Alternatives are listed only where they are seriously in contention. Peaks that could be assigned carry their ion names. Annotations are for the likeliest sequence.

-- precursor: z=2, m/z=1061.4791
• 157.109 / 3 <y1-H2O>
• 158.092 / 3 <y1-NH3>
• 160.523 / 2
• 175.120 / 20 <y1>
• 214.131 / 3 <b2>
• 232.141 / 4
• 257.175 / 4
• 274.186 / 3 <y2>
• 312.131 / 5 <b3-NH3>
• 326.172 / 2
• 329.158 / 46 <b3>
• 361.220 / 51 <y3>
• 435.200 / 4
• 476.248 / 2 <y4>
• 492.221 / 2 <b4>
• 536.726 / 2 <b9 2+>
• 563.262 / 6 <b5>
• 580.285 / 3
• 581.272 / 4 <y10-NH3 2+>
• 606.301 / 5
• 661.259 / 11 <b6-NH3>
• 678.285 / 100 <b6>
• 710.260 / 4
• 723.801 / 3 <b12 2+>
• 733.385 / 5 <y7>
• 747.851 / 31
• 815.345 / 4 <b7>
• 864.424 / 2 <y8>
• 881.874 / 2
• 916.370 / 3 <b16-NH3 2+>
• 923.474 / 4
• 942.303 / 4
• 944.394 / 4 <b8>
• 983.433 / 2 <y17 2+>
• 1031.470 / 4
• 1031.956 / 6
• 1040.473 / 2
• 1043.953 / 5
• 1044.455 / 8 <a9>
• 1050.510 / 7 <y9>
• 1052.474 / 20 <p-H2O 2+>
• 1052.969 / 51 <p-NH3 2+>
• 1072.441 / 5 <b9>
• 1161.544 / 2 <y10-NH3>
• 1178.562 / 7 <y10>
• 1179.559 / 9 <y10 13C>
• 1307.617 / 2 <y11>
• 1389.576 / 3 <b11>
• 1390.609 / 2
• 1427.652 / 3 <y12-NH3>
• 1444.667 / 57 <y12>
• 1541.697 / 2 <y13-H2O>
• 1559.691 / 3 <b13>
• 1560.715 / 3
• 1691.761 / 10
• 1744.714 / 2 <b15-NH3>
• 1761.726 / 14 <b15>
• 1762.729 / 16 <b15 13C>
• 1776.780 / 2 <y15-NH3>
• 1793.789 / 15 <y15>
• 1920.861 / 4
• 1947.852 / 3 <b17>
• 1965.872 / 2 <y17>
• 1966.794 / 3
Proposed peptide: RGDYADHQ[Deamidated]QWMGLSDSVR
Estimated probability: 0.98
Alternative assignments: none found
Mods: deamidation on Q8
Monoisotopic mass: 2120.9334 Da
Mass error: +4.8 ppm
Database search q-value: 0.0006
Protein's organism: Homo sapiens
Measured neutral mass: 2120.944 Da

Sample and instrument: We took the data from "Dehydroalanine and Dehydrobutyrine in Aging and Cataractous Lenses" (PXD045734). The sample material stems from Homo sapiens. Sample details: material: lens fiber cells; extract: urea-insoluble fraction; lens region: inner nucleus. The digesting enzyme was trypsin. Recorded with HCD fragmentation (instrument: Q Exactive).